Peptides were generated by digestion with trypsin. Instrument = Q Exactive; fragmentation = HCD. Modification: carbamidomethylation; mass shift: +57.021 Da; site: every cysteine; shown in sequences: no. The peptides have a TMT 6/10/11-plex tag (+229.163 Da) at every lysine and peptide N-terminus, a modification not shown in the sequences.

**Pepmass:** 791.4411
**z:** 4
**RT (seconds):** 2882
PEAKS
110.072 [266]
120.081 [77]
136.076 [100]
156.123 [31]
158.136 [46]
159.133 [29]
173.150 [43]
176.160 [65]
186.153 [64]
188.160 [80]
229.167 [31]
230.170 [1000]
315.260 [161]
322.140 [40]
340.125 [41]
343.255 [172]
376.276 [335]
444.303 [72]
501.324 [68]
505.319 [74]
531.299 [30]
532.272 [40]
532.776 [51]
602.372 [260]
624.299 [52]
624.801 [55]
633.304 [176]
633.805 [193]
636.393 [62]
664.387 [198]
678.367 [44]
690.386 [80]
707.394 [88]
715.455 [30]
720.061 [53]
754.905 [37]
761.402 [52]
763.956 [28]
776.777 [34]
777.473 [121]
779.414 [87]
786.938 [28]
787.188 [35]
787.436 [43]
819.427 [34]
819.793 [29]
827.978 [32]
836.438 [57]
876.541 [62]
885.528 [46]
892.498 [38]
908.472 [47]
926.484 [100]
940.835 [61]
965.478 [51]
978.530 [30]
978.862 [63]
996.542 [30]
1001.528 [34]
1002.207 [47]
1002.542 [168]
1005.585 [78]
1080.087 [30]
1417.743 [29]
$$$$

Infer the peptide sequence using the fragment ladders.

The neutral mass calculated from the precursor m/z 791.4411 and charge 4+ is 3161.735 Da.

Series: y; read from: C-terminus; start: water plus a proton (19.018):
y1 376.276: +357.258 = K(+229.16)
y2 505.319: +129.043 = E
y(n) 707.394: +202.075 = a mass that would fit A + M, or D + S
y(n) 836.438: +129.044 = E
y(n) 965.478: +129.040 = E
Intact peptide (MH+) less the final y ion: 2197.26 = residues left unassigned

Here is the b series, read from the N-terminus and starting from a proton (1.007):
b1 343.255: +342.248 = L/I with the terminal +229.16
b2 444.303: +101.048 = T
b3 501.324: +57.021 = G
b4 664.387: +163.063 = Y
b5 777.473: +113.086 = L/I
b6 876.541: +99.068 = V
b7 1005.585: +129.044 = E

Given the precursor mass, the b ion at 1005.585 and the y ion at 965.478 break bonds that are 1192.69 apart: residues left unassigned

What the steps support is LTGYLVE{1192.69}EE{202.075}EK; they leave the rest open. L = Leu or Ile.

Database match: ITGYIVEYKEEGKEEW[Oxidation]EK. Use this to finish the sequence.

- YK[TMT6plex]EEGK[TMT6plex]: calculated 1192.686, observed 1192.69
- W[Oxidation]: calculated 202.074, observed 202.075
The whole peptide comes to 3161.731 Da, against 3161.735 measured.

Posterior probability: 90%
Labelled peaks: 136.076 immonium Y | 230.170 intact tag | 315.260 a1 | 322.140 int TGY | 343.255 b1 | 376.276 y1 | 444.303 b2 | 501.324 b3 | 505.319 y2 | 636.393 a4 | 664.387 b4 | 690.386 y7++ | 707.394 y3 | 720.061 y11+++ | 754.905 y8++ | 777.473 b5 | 779.414 int EYKE | 786.938 precursor-H2O++++ | 787.188 precursor-NH3++++ | 787.436 precursor-NH3++++ isotope | 819.427 y9++ | 827.978 b10++ | 836.438 y4 | 876.541 b6 | 892.498 b11++ | 940.835 y17+++ | 965.478 y5 | 1005.585 b7